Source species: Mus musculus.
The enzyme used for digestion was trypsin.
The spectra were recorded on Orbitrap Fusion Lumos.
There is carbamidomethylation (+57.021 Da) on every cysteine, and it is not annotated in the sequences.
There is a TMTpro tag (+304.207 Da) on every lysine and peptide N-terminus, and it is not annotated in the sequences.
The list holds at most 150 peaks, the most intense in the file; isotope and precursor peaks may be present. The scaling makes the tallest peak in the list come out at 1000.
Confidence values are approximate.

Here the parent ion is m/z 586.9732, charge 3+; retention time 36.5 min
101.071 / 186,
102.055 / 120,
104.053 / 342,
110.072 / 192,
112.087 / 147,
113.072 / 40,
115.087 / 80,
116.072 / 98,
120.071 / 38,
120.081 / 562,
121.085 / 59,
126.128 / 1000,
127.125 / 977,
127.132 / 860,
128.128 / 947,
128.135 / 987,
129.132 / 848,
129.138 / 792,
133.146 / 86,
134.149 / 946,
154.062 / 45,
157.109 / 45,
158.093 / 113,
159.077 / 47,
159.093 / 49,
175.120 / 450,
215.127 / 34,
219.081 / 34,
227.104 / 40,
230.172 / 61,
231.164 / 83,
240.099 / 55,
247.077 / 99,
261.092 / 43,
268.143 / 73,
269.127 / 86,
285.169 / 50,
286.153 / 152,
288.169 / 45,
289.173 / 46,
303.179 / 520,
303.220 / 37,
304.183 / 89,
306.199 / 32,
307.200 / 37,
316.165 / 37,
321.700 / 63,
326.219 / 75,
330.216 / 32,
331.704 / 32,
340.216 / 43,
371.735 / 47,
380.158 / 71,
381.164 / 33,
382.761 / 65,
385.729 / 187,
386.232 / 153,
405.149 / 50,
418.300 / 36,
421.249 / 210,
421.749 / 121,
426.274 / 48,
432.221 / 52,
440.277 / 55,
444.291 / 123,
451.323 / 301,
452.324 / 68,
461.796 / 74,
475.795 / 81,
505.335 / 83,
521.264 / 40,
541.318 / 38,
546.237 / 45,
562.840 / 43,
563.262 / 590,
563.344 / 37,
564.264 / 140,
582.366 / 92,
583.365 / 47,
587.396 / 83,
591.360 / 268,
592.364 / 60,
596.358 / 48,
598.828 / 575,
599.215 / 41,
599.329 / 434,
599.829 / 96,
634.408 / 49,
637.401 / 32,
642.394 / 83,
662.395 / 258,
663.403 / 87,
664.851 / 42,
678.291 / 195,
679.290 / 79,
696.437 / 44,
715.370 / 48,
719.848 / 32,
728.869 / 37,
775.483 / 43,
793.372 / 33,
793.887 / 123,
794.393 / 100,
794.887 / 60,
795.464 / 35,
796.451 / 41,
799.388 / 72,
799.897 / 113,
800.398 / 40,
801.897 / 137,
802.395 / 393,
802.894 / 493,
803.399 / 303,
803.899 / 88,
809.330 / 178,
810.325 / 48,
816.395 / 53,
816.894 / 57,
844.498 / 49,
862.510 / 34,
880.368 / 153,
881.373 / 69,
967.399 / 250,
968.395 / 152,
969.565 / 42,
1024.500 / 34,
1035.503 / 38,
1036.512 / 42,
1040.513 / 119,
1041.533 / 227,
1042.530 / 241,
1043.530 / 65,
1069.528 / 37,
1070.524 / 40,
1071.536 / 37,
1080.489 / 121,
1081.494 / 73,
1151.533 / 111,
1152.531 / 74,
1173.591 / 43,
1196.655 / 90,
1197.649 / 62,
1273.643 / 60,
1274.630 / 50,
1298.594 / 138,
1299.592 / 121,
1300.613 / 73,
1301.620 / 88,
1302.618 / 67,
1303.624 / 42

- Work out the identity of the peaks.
  175.120  y1 +R
303.179  y2 +Q
432.221  y3 +E
563.262  y4 +M
678.291  y5 +D
809.330  y6 +M
880.368  y7 +A
967.399  y8 +S
1080.489  y9 +L
1151.533  y10 +A
1298.594  y11 +F
231.164  b1++ +R
340.216  b3++ +FA
440.277  b5++ +LS
475.795  b6++ +A
541.318  b7++ +M
1196.655  b8 +D
598.828  b8++
728.869  b10++ +ME
157.109  y1-H2O
158.093  y1-NH3
285.169  y2-H2O
286.153  y2-NH3
546.237  y4-NH3
591.360  b2-NH3
662.395  b3-NH3
331.704  b3-NH3++
775.483  b4-NH3
862.510  b5-NH3
159.077  SA internal
219.081  MD-CO internal
247.077  MD internal
261.092  ME internal
405.149  SAMD internal
101.071  imm. Q
102.055  imm. E
104.053  imm. M
112.087  imm. R-NH3
120.081  imm. F
126.128  reporter ion
127.125  reporter ion
127.132  reporter ion
128.128  reporter ion
128.135  reporter ion
129.132  reporter ion
129.138  reporter ion
133.146  reporter ion
134.149  reporter ion
121.085  imm. F iso1
304.183  y2 iso1
564.264  y4 iso1
592.364  b2-NH3 iso1
599.329  b8++ iso1
599.829  b8++ iso2
663.403  b3-NH3 iso1
679.290  y5 iso1
881.373  y7 iso1
968.395  y8 iso1
1081.494  y9 iso1
1152.531  y10 iso1
1197.649  b8 iso1
1299.592  y11 iso1

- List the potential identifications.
  RFALSAMDMEQR
Match confidence: high

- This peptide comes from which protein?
  Glutaminase kidney isoform, mitochondrial (Gls, D3Z7P3), residues 576 to 587.

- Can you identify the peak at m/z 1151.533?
  m/z 1151.533, ion y10, the last 10 residues (ALSAMDMEQR), charge 1+.